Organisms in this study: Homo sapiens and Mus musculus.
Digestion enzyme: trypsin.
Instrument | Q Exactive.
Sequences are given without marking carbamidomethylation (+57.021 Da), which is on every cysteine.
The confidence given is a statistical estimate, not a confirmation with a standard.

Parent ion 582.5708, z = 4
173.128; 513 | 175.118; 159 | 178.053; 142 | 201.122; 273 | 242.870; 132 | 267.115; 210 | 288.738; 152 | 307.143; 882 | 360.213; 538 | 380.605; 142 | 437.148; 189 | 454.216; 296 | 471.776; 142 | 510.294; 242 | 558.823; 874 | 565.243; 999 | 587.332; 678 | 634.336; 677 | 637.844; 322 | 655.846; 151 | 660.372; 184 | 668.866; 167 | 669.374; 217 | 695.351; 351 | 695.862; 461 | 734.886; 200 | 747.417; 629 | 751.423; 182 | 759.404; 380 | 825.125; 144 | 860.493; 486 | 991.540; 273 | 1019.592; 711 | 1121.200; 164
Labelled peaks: a2 at 173.128, b2 at 201.122, y10^2 at 510.294, y11^2 at 558.823, y12^2 at 587.332, b5 at 634.336, y13^2 at 668.866, y13^2 13C at 669.374, b6 at 747.417, b7 at 860.493, b8 at 991.540, y10 at 1019.592
ID: SLYRNILMYGPPGTGKTLFAK
Chance of being right: 0.90
Theoretical neutral mass: 2326.2508 Da; Precursor mass error: +1.4 ppm; Share of listed intensity explained: 47%; Order not fixed by the main ion series: S1-L2, Y3-N5, P12-K21